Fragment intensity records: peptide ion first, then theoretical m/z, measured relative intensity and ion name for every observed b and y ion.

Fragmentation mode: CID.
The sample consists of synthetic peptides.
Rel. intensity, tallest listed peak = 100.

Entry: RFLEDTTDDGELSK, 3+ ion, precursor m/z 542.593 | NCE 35
152.592 1 b(2)²⁺
174.118 1 y(3)²⁺
209.134 1 b(3)²⁺
234.145 10 y(2)
238.639 1 y(4)²⁺
267.150 1 y(5)²⁺
273.655 1 b(4)²⁺
304.177 2 b(2)
324.664 3 y(6)²⁺
331.169 2 b(5)²⁺
347.229 10 y(3)
381.693 41 b(6)²⁺
382.177 41 y(7)²⁺
417.261 11 b(3)
432.701 67 y(8)²⁺
476.271 6 y(4)
483.225 12 y(9)²⁺
489.730 40 b(8)²⁺
533.293 55 y(5)
546.303 8 b(4)
547.243 6 b(9)²⁺
575.754 6 b(10)²⁺
605.260 1 y(11)²⁺
640.276 23 b(11)²⁺
648.320 44 y(6)
661.330 24 b(5)
696.818 36 b(12)²⁺
735.336 1 y(13)²⁺
740.334 33 b(13)²⁺
762.378 32 b(6)
763.347 100 y(7)
863.426 9 b(7)
864.395 26 y(8)
965.442 1 y(9)
978.453 1 b(8)
1080.469 1 y(10)
1093.480 1 b(9)
1150.501 1 b(10)
1209.512 1 y(11)
1279.544 1 b(11)

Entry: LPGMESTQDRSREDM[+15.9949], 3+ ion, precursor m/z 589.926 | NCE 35
166.053 1 y(1)
211.144 2 b(2)
268.166 1 b(3)
281.080 1 y(2)
327.132 1 y(5)²⁺
399.206 1 b(4)
405.182 3 y(6)²⁺
410.123 1 y(3)
462.696 1 y(7)²⁺
526.725 4 y(8)²⁺
528.249 2 b(5)
566.224 1 y(4)
577.249 3 y(9)²⁺
615.281 1 b(6)
620.765 10 y(10)²⁺
653.256 3 y(5)
679.828 1 b(12)²⁺
685.286 23 y(11)²⁺
716.328 1 b(7)
744.349 1 b(13)²⁺
750.806 14 y(12)²⁺
779.317 100 y(13)²⁺
801.862 5 b(14)²⁺
809.357 1 y(6)
827.843 43 y(14)²⁺
844.387 1 b(8)
924.384 1 y(7)
959.414 1 b(9)
1052.443 1 y(8)
1153.490 1 y(9)
1202.547 1 b(11)
1358.648 1 b(12)

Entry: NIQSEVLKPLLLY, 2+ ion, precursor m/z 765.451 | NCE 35
228.134 2 b(2)
295.165 12 y(2)
356.193 9 b(3)
408.249 6 y(3)
430.286 1 y(7)²⁺
443.225 4 b(4)
505.287 3 b(9)²⁺
521.333 12 y(4)
544.342 8 y(9)²⁺
561.830 8 b(10)²⁺
572.267 11 b(5)
618.372 48 b(11)²⁺
618.386 48 y(5)
671.336 23 b(6)
674.914 100 b(12)²⁺
708.429 34 y(12)²⁺
746.481 71 y(6)
784.420 14 b(7)
859.565 25 y(7)
912.515 12 b(8)
958.634 15 y(8)
1009.568 8 b(9)
1087.676 12 y(9)
1122.652 7 b(10)
1174.708 7 y(10)
1235.736 27 b(11)
1302.767 8 y(11)
1348.820 2 b(12)
1415.851 1 y(12)

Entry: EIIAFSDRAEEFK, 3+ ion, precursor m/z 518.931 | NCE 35
147.113 1 y(1)
243.134 1 b(2)
276.637 1 y(4)²⁺
294.181 2 y(2)
312.155 1 y(5)²⁺
356.218 1 b(3)
390.206 1 y(6)²⁺
423.224 1 y(3)
427.255 1 b(4)
447.719 4 y(7)²⁺
466.745 1 b(8)²⁺
491.235 83 y(8)²⁺
502.264 1 b(9)²⁺
552.266 1 y(4)
564.770 54 y(9)²⁺
566.785 1 b(10)²⁺
574.324 1 b(5)
600.288 100 y(10)²⁺
623.304 1 y(5)
631.307 1 b(11)²⁺
656.830 16 y(11)²⁺
661.356 1 b(6)
704.841 1 b(12)²⁺
713.372 1 y(12)²⁺
776.383 1 b(7)
779.405 1 y(6)
932.484 1 b(8)
1003.521 1 b(9)

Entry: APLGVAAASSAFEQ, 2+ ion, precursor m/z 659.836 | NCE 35
276.119 17 y(2)
282.181 4 b(3)
339.203 2 b(4)
423.187 24 y(3)
438.271 23 b(5)
494.225 11 y(4)
509.308 14 b(6)
580.345 43 b(7)
581.257 27 y(5)
651.382 50 b(8)
668.289 19 y(6)
738.414 17 b(9)
739.326 39 y(7)
810.363 17 y(8)
825.446 10 b(10)
881.400 25 y(9)
896.484 42 b(11)
980.468 2 y(10)
1037.490 13 y(11)
1043.552 59 b(12)
1172.595 100 b(13)

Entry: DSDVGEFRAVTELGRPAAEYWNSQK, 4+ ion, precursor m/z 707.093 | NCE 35
203.066 1 b(2)
275.171 1 y(2)
318.093 8 b(3)
362.203 1 y(3)
413.198 3 y(6)²⁺
417.162 7 b(4)
453.701 1 b(8)²⁺
469.565 1 y(12)³⁺
474.183 3 b(5)
476.246 3 y(4)
489.220 5 b(9)²⁺
507.260 1 y(13)³⁺
538.754 10 b(10)²⁺
544.937 1 b(15)³⁺
548.757 1 y(9)²⁺
550.274 3 y(14)³⁺
577.288 2 b(16)³⁺
583.957 11 y(15)³⁺
589.278 5 b(11)²⁺
597.283 2 y(10)²⁺
603.226 5 b(6)
616.979 2 y(16)³⁺
624.646 3 b(18)³⁺
640.659 5 y(17)³⁺
653.799 7 b(12)²⁺
662.326 10 y(5)
667.661 5 b(19)³⁺
675.333 7 y(11)²⁺
692.692 9 y(18)³⁺
703.844 1 y(12)²⁺
710.341 1 b(13)²⁺
722.015 3 b(20)³⁺
738.852 2 b(14)²⁺
750.294 2 b(7)
760.386 16 y(13)²⁺
784.729 12 y(20)³⁺
822.056 3 b(22)³⁺
825.389 31 y(6)
836.759 23 y(22)³⁺
851.066 3 b(23)³⁺
875.431 100 y(15)²⁺
900.947 5 b(17)²⁺
906.395 2 b(8)
936.466 2 b(18)²⁺
954.432 2 y(7)
960.484 5 y(17)²⁺
977.432 4 b(9)
1000.987 10 b(19)²⁺
1025.469 1 y(8)
1038.535 1 y(18)²⁺
1076.501 5 b(10)
1082.519 3 b(20)²⁺
1096.506 1 y(9)
1175.559 1 b(21)²⁺
1176.590 1 y(20)²⁺
1177.548 1 b(11)
1193.559 1 y(10)
1232.580 1 b(22)²⁺
1306.591 1 b(12)
1419.675 1 b(13)

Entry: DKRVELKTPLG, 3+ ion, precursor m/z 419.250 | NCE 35
189.123 4 y(2)
244.129 1 b(2)
250.153 1 b(4)²⁺
258.163 1 y(5)²⁺
286.176 7 y(3)
314.705 8 y(6)²⁺
371.216 5 b(6)²⁺
379.226 100 y(7)²⁺
387.224 4 y(4)
400.230 11 b(3)
435.264 13 b(7)²⁺
485.788 16 b(8)²⁺
499.299 3 b(4)
506.811 32 y(9)²⁺
515.319 8 y(5)
534.314 26 b(9)²⁺
570.859 4 y(10)²⁺
590.856 19 b(10)²⁺
628.341 11 b(5)
628.403 11 y(6)
741.425 3 b(6)
757.445 1 y(7)
856.514 1 y(8)
869.520 1 b(7)
970.568 1 b(8)
1012.615 1 y(9)
1067.621 1 b(9)

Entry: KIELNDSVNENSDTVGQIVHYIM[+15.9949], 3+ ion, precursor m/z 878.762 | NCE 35
279.137 6 y(2)
357.195 1 b(6)²⁺
371.229 3 b(3)
396.210 3 y(6)²⁺
442.201 15 y(3)
450.245 1 b(8)²⁺
460.239 6 y(7)²⁺
484.313 9 b(4)
507.267 2 b(9)²⁺
538.284 6 y(9)²⁺
579.260 38 y(4)
588.808 4 y(10)²⁺
598.356 14 b(5)
646.321 3 y(11)²⁺
672.326 7 b(12)²⁺
678.328 37 y(5)
689.837 11 y(12)²⁺
713.383 21 b(6)
746.859 17 y(13)²⁺
780.363 42 b(14)²⁺
791.412 32 y(6)
800.415 16 b(7)
829.897 73 b(15)²⁺
858.408 65 b(16)²⁺
868.401 5 y(15)²⁺
899.483 12 b(8)
919.471 13 y(7)
922.437 27 b(17)²⁺
961.452 17 y(17)²⁺
976.492 69 y(8)
978.979 43 b(18)²⁺
1013.526 9 b(9)
1028.513 71 b(19)²⁺
1075.560 18 y(9)
1075.987 18 y(19)²⁺
1097.043 55 b(20)²⁺
1132.529 13 y(20)²⁺
1142.569 11 b(10)
1176.608 11 y(10)
1178.574 100 b(21)²⁺
1197.050 5 y(21)²⁺
1253.592 8 y(22)²⁺
1256.612 3 b(11)
1291.635 3 y(11)
1343.644 2 b(12)
1378.667 2 y(12)
1458.671 3 b(13)
1492.710 2 y(13)
1559.718 3 b(14)
1715.808 1 b(16)

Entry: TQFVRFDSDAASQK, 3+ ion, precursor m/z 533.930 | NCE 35
217.124 1 y(4)²⁺
230.114 6 b(2)
252.642 1 y(5)²⁺
275.171 1 y(2)
310.156 1 y(6)²⁺
316.679 1 b(5)²⁺
353.672 1 y(7)²⁺
362.203 1 y(3)
377.182 1 b(3)
390.214 1 b(6)²⁺
411.185 1 y(8)²⁺
433.241 1 y(4)
447.727 2 b(7)²⁺
476.250 1 b(4)
484.720 1 y(9)²⁺
491.243 1 b(8)²⁺
504.278 2 y(5)
548.757 1 b(9)²⁺
562.770 3 y(10)²⁺
584.275 1 b(10)²⁺
612.304 6 y(11)²⁺
619.305 2 y(6)
632.352 1 b(5)
663.310 1 b(12)²⁺
685.839 100 y(12)²⁺
706.337 2 y(7)
727.339 1 b(13)²⁺
749.868 2 y(13)²⁺
779.420 1 b(6)
821.364 1 y(8)
894.447 1 b(7)
968.432 1 y(9)
981.479 1 b(8)
1096.506 1 b(9)
1167.543 1 b(10)

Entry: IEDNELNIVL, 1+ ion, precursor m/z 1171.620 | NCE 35
344.254 1 y(3)
358.161 1 b(3)
458.297 1 y(4)
472.204 3 b(4)
571.381 1 y(5)
601.246 7 b(5)
700.424 2 y(6)
714.330 8 b(6)
814.467 1 y(7)
828.373 19 b(7)
929.494 1 y(8)
941.457 93 b(8)
1040.526 100 b(9)
1058.536 3 y(9)

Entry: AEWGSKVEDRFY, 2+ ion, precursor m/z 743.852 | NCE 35
329.150 1 y(2)
330.161 1 b(6)²⁺
387.166 1 b(3)
444.188 5 b(4)
444.217 5 b(8)²⁺
478.745 2 y(7)²⁺
485.251 21 y(3)
522.261 3 y(8)²⁺
531.220 3 b(5)
550.772 7 y(9)²⁺
579.781 10 b(10)²⁺
600.278 15 y(4)
643.812 100 y(10)²⁺
653.315 6 b(11)²⁺
659.315 2 b(6)
708.333 4 y(11)²⁺
729.320 17 y(5)
758.383 4 b(7)
828.389 28 y(6)
887.426 6 b(8)
956.484 9 y(7)
1002.453 11 b(9)
1043.516 8 y(8)
1100.537 14 y(9)
1158.554 1 b(10)
1286.616 4 y(10)
1305.622 1 b(11)

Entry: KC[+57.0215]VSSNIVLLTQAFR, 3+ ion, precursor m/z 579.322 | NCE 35
175.119 8 y(1)
197.116 1 y(3)²⁺
238.120 1 b(4)²⁺
261.145 3 y(4)²⁺
289.133 3 b(2)
311.669 4 y(5)²⁺
322.187 87 y(2)
338.658 2 b(6)²⁺
368.211 8 y(6)²⁺
388.201 4 b(3)
393.224 52 y(3)
395.200 25 b(7)²⁺
424.753 18 y(7)²⁺
444.734 46 b(8)²⁺
474.287 23 y(8)²⁺
475.233 5 b(4)
501.276 80 b(9)²⁺
521.283 53 y(4)
557.818 73 b(10)²⁺
562.265 25 b(5)
608.342 54 b(11)²⁺
622.331 90 y(5)
631.367 5 y(11)²⁺
672.371 50 b(12)²⁺
676.308 12 b(6)
707.890 100 b(13)²⁺
724.417 7 y(13)²⁺
735.415 50 y(6)
781.424 68 b(14)²⁺
789.392 39 b(7)
804.432 8 y(14)²⁺
848.499 39 y(7)
888.461 30 b(8)
947.567 8 y(8)
1001.545 16 b(9)
1060.651 1 y(9)
1114.629 4 b(10)
1215.677 2 b(11)
1414.772 1 b(13)

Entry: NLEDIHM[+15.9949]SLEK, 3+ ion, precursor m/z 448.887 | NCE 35
147.113 1 y(1)
228.134 17 b(2)
238.639 1 y(4)²⁺
276.155 3 y(2)
312.157 1 y(5)²⁺
357.177 2 b(3)
380.687 5 y(6)²⁺
389.239 1 y(3)
435.195 1 b(7)²⁺
472.204 6 b(4)
476.271 1 y(4)
494.742 14 y(8)²⁺
535.253 1 b(9)²⁺
559.263 100 y(9)²⁺
585.288 1 b(5)
599.774 1 b(10)²⁺
615.805 16 y(10)²⁺
623.307 1 y(5)
722.347 1 b(6)
760.366 1 y(6)
873.450 1 y(7)
956.414 1 b(8)
988.477 1 y(8)